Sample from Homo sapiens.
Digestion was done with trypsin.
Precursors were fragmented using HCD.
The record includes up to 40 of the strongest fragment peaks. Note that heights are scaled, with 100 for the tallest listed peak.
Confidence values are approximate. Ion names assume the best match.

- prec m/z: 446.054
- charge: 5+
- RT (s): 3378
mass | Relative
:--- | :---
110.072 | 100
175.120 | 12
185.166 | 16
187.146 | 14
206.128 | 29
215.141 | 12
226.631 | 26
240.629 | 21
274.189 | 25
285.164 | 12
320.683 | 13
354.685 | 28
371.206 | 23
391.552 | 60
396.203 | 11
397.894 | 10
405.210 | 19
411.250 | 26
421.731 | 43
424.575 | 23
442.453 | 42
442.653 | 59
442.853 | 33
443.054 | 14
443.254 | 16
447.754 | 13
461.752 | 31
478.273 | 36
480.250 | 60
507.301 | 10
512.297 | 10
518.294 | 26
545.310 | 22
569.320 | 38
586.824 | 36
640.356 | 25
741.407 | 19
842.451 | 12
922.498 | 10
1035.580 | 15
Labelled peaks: Imm-H at 110.072; y1 at 175.120; int(TI-CO) at 187.146; y3(2+) at 206.128; int(TI) at 215.141; b3(2+) at 240.629; y2 at 274.189; y5(2+) at 285.164; y6(2+) at 320.683; b5(2+) at 354.685; y7(2+) at 371.206; b9(3+) at 391.552; b6-H2O(2+) at 396.203; y11(3+) at 397.894; b6(2+) at 405.210; y3 at 411.250; y8(2+) at 421.731; b10(3+) at 424.575; prec-H2O(5+) at 442.453; prec-NH3(5+) at 442.653; prec-NH3(5+) isotope at 442.853; prec-NH3(5+) 2nd isotope at 443.054; int(IDTI) at 443.254; b7(2+) at 461.752; y9(2+) at 478.273; b3 at 480.250; y4 at 512.297; b8(2+) at 518.294; y15(3+) at 545.310; y5 at 569.320; b9(2+) at 586.824; y6 at 640.356; y7 at 741.407; y8 at 842.451; b7 at 922.498; b8 at 1035.580
Putative peptide: RWHIDTILHVLTTAGTHVR (very high, 99%)
Elemental formula: C100H160N32O26; Calculated monoisotopic mass: 2225.2182 Da; Share of listed intensity explained: 94%; Backbone bonds with an ion: 16 of 18; Source protein: AP-1 complex subunit gamma-like 2 (AP1G2, O75843); Taxon: Homo sapiens; Neutral mass: 2225.234 Da; Residues whose order the peaks leave open: R1-H3